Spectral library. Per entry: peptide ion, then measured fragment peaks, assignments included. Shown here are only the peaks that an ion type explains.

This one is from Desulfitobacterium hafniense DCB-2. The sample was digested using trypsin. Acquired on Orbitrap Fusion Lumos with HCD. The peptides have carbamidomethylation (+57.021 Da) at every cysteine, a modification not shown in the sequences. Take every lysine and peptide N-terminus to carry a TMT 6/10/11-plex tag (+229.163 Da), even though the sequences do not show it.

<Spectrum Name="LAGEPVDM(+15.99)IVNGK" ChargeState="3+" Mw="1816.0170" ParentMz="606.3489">
<peak_mz>169.134 197.130 230.171 233.133 261.128 263.071 312.157 315.261 343.257 376.156 376.278 386.299 414.294 433.300 459.194 471.316 530.317 547.344 572.365 582.349 600.359 629.386 646.413 697.413 742.471 759.497 768.487 778.471 796.482 893.498 911.509 957.562 994.546 1058.545</peak_mz>
<i>7.2 2.5 15.3 4.0 1.1 16.9 28.4 3.3 7.8 2.0 7.9 1.0 8.6 26.8 7.5 10.3 7.3 59.6 12.9 1.8 100.0 5.7 35.2 8.9 1.2 6.1 7.6 3.3 15.6 2.3 41.6 2.2 7.3 13.1</i>
<label>"int PV-28" "int PV" "cleaved tag" "int M(+15.99)I-28" "int M(+15.99)I" "int DM(+15.99)" "int PVD" "a1" "b1" "int DM(+15.99)I" "y1" "a2" "b2" "y2" "int PVDM(+15.99)" "b3" "y3-17" "y3" "a4" "b4-18" "b4" "y4-17" "y4" "b5" "y5-17" "y5" "a6" "b6-18" "b6" "b7-18" "b7" "y7-64" "b8-64" "b8"</label>
</Spectrum>
Posterior probability: 99%

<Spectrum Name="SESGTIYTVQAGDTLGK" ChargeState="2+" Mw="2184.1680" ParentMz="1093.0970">
<peak_mz>230.171 317.203 376.277 433.299 446.247 546.381 590.300 647.433 663.353 673.339 691.347 776.440 786.422 804.434 890.517 967.496 1018.576</peak_mz>
<i>100.0 15.4 22.5 30.2 23.1 13.5 19.1 19.9 10.8 12.5 48.3 14.2 12.9 27.3 20.1 16.0 14.7</i>
<label>"cleaved tag" "b1" "y1" "y2" "b2" "y3" "b4" "y4" "a5" "b5-18" "b5" "a6" "b6-18" "b6" "y7" "b7" "y8"</label>
</Spectrum>
Posterior probability: 99%

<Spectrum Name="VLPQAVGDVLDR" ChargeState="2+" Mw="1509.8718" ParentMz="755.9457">
<peak_mz>158.093 175.120 226.119 230.171 272.125 273.120 290.147 297.157 301.245 329.240 343.162 386.205 396.226 403.231 414.329 442.325 502.300 568.274 617.327 667.436 674.349 738.474 773.417 837.542 844.454 972.511 1009.591 1052.542 1069.566 1182.650</peak_mz>
<i>7.4 58.6 17.4 100.0 8.8 8.9 5.0 19.2 46.6 85.5 4.4 4.6 8.9 5.7 10.8 50.8 53.3 13.0 4.6 13.8 7.2 16.2 7.3 5.3 12.1 6.2 19.1 5.1 92.6 35.6</i>
<label>"y1-17" "y1" "int PQ" "cleaved tag" "int VGD" "y2-17" "y2" "int PQA" "a1" "b1" "int AVGD" "y3-17" "int PQAV" "y3" "a2" "b2" "y4" "int PQAVGD" "y5" "b4" "y6" "b5" "y7" "b6" "y8" "y9" "b8" "y10-17" "y10" "y11"</label>
</Spectrum>
Posterior probability: 99%